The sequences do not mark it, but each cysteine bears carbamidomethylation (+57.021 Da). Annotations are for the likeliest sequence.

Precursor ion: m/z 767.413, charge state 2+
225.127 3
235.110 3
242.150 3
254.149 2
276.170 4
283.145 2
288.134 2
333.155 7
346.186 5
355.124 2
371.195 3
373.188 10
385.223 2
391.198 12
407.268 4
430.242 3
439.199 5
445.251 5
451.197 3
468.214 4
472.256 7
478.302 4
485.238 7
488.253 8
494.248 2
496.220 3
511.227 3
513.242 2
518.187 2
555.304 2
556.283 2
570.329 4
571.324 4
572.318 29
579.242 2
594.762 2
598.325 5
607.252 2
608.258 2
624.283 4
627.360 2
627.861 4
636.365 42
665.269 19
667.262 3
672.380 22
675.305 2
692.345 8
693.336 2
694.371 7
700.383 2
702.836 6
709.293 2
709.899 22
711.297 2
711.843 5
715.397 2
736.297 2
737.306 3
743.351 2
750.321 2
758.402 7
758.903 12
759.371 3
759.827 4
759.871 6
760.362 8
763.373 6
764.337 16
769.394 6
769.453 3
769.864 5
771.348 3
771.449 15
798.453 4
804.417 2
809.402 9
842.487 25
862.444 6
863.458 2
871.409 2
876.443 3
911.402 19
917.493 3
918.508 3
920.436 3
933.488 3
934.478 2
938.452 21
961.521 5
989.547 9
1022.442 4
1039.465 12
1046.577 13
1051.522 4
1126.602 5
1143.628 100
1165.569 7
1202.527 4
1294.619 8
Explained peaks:
235.110: a2
276.170: internal-FK
346.186: y3
373.188: b3-H2O
391.198: b3
430.242: internal-FKPG
445.251: y4
472.256: b9-H2O++
488.253: b4
556.283: y5-NH3
571.324: internal-PGFAVV
572.318: y11++
636.365: y12++
672.380: y6
675.305: b6-NH3
692.345: b6
709.899: y13++
758.402: parent-H2O++
758.903: parent-NH3++
763.373: b7
771.449: y7
842.487: y8
862.444: b8
961.521: b9
989.547: y9
1046.577: y10
1126.602: y11-NH3
1143.628: y11
Possible sequences: {"DFKPGFAVVQVGNR": "99%"}
Mods: none | Molecular formula: C70H108N20O19 | Calculated mass: 1532.8100 Da | Intensity explained: 55% | Residues whose order the peaks leave open: G12-R14

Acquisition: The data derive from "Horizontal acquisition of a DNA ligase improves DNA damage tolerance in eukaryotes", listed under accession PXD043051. Sample: Adineta vaga. Sample details: material: whole animal soluble protein extract. Digestion of the proteins employed trypsin. For these measurements the instrument was timsTOF Pro.